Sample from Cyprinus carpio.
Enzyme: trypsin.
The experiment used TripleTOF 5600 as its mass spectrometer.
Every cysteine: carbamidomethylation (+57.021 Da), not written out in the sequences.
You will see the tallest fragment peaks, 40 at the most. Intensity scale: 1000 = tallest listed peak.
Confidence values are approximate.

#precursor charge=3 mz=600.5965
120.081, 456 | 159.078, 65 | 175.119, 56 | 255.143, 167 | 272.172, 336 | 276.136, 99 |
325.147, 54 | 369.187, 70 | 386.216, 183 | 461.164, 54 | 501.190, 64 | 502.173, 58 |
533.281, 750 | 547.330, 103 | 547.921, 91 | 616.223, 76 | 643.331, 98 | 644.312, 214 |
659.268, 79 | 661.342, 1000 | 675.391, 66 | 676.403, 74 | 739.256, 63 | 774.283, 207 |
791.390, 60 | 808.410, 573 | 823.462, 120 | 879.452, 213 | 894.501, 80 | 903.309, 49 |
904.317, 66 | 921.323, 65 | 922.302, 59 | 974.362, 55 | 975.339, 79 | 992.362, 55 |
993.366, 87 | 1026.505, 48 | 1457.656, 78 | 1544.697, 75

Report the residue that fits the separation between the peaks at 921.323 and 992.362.
The residue matching the gap of 71.039 is alanine (A), residue mass 71.037.

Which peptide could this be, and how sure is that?
TGPSSNDDM[Oxidation]AFQFNPR
Match confidence: very strong, 99%

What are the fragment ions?
y5 661.34 | y4 533.28 | y6 808.41 | Imm-F 120.08 | y2 272.17 | y5-17 644.31 | y7 879.45 | b8 774.28 | y3 386.22 | y2-17 255.14 | internal FQ 276.14 | b10-17 975.34 | b7 659.27 | internal PSSNDD 616.22 | y3-17 369.19 | b2 159.08 | b9 921.32 | y6-17 791.39 | y1 175.12 | b10 992.36 | b10-18 974.36 | b4-18 325.15 | b9-18 903.31

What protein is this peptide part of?
Uncharacterized protein lgals4 isoform X3 (lgals4, A0A9R0BDJ3), residues 931 to 946 (not unique: other genes encoding it, 1).

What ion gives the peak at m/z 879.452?
The peak at m/z 879.452 comes from y7, that is, the last 7 residues (AFQFNPR), charge 1+.

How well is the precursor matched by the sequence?
The calculated m/z equals 600.5933; accordingly, the error equals +5.3 ppm.

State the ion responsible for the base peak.
Peak at m/z 661.342, assigned y5: the last 5 residues (QFNPR), charge 1+.